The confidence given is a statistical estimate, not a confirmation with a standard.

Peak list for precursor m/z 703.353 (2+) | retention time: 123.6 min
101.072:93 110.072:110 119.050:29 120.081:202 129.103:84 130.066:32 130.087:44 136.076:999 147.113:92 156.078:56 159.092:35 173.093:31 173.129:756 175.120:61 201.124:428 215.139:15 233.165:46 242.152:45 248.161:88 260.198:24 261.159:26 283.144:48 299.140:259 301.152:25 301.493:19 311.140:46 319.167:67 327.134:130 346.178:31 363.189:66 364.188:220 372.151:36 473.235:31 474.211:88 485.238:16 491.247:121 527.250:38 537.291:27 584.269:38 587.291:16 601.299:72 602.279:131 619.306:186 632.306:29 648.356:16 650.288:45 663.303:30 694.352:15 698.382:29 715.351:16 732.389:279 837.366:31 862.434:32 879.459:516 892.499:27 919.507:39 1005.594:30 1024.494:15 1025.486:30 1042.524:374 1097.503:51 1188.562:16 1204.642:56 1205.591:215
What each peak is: {"147.113": "y1", "248.161": "y2", "363.189": "y3", "491.247": "y4", "619.306": "y5", "732.389": "y6", "879.459": "y7", "1042.524": "y8", "1205.591": "y9", "201.124": "b2", "364.188": "b3", "527.250": "b4", "129.103": "y1-H2O", "130.087": "y1-NH3", "473.235": "y4-H2O", "601.299": "y5-H2O", "602.279": "y5-NH3", "301.152": "y5-H2O++", "862.434": "y7-NH3", "1188.562": "y9-NH3", "346.178": "b3-H2O", "173.129": "a2", "694.352": "precursor-H2O++", "233.165": "internal FI-CO", "242.152": "internal IQ", "261.159": "internal FI", "283.144": "internal YF-CO", "299.140": "internal YY-CO", "311.140": "internal YF", "327.134": "internal YY", "372.151": "internal QQD", "485.238": "internal IQQD", "587.291": "internal LYYF", "101.072": "immonium Q", "120.081": "immonium F", "136.076": "immonium Y"}
Ranked matches: {"SLYYFIQQDTK": "high, 99%"}
Calculated mass: 1404.6925 Da; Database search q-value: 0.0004; Neutral mass: 1404.691 Da; Residues the ladder does not order: S1-L2

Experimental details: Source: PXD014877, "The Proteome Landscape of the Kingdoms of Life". Sample details: organism: Gallus gallus; fraction: high-pH fraction 7. Digestion was done with trypsin. Acquisition details: instrument Q Exactive, fragmentation HCD.